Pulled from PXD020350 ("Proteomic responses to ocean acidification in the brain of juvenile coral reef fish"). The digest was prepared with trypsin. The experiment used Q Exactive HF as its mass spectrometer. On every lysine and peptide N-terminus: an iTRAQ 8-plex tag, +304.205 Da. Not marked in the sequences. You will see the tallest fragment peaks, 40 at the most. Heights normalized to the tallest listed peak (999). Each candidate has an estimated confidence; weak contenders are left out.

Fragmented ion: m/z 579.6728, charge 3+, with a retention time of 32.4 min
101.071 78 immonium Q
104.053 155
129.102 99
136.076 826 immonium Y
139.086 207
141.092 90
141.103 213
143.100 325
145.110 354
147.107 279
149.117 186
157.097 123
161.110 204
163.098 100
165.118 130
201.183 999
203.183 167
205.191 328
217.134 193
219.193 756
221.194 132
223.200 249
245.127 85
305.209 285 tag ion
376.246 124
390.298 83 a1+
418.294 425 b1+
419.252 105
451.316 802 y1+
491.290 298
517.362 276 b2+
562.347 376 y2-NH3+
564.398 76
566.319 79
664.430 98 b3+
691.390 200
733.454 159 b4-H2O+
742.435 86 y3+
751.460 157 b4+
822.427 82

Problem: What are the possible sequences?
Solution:
1. LVFSPFYQK 90%

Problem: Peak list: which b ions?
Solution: b1, b2, b3 and b4.

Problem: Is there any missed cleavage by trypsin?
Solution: None were missed.

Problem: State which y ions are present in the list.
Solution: y1 and y3.